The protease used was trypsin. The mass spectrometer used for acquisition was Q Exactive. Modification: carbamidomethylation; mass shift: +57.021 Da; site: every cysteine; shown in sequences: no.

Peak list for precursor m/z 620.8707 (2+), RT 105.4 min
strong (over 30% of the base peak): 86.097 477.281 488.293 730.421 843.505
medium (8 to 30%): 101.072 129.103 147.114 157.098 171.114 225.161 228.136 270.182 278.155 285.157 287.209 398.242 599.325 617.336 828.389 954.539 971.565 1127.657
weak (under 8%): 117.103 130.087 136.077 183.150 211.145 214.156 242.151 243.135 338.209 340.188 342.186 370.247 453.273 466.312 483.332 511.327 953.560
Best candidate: LGVQLLEPIMK
Conf.: firm, 99%
Also possible: none found
Formula: C57H101N13O15S; Mass error: +0.6 ppm; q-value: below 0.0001; Neutral mass: 1239.727 Da
Annotated peaks: y1 (147.114), y2 (278.155), y4 (488.293), y5 (617.336), y6 (730.421), y7 (843.505), y8 (971.565), y10 (1127.657), b2 (171.114), b3 (270.182), b4 (398.242), b5 (511.327), y1-H2O (129.103), y1-NH3 (130.087), y5-H2O (599.325), y8-H2O (953.560), y8-NH3 (954.539), y8-H2O++ (477.281), a4 (370.247), a5 (483.332), int. GV (157.098), int. PI-CO (183.150), int. PI (211.145), int. QL-CO (214.156), int. VQ (228.136), int. QL (242.151), int. LE (243.135), int. GVQ (285.157), int. LEP (340.188), int. PIM (342.186), int. LLEP (453.273), immonium L/I (86.097), immonium Q (101.072)